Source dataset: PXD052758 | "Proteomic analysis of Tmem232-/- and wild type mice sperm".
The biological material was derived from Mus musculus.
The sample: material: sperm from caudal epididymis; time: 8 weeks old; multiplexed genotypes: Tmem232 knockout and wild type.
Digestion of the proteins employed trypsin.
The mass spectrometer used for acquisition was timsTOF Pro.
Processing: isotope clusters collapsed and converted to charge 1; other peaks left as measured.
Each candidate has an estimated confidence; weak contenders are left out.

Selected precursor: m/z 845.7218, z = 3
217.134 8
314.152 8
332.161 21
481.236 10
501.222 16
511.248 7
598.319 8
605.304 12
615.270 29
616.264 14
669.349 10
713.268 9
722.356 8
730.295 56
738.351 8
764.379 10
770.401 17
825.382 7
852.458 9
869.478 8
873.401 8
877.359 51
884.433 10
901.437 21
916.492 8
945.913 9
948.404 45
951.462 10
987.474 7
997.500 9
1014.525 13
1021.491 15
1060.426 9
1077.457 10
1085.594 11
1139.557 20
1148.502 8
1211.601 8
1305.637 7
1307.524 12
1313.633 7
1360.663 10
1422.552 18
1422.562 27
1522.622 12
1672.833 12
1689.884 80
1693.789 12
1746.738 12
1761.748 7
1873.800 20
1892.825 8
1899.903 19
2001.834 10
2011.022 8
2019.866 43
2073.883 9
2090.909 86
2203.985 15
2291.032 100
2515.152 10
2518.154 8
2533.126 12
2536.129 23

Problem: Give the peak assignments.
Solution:
501.222	y4
615.270	y5
730.295	y6
877.359	y7
948.404	y8
1307.524	y11
1422.552	y12
945.913	y16^2
2019.866	y17
2090.909	y18
2203.985	y19
2291.032	y20
332.161	b3
901.437	b8
1014.525	b9
713.268	y6-17
1873.800	y16-17
2001.834	y17-18
2073.883	y18-17
314.152	b3-18
884.433	b8-17
997.500	b9-17
1211.601	b11-17
217.134	a2

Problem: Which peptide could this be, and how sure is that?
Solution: MLSLAEQQLVDC(+57.02)AQAFN(+0.98)NHGC(+57.02)K
How sure: fairly confident
Competing matches: MLSLAEQQLVDC(+57.02)AQAFNN(+0.98)HGC(+57.02)K (doubtful)
Positional isomers that this scan does not fully resolve.

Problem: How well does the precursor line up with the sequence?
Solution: Against the calculated m/z of 845.7190, the error is +3.3 ppm.

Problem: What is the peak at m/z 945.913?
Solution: That peak, m/z 945.913, is y16^2: the last 16 residues (QQLVDCAQAFNNHGCK), charge 2+.

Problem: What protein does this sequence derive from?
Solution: Pro-cathepsin H (Ctsh, P49935), residues 159 to 180.

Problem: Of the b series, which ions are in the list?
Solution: b3, b8 and b9.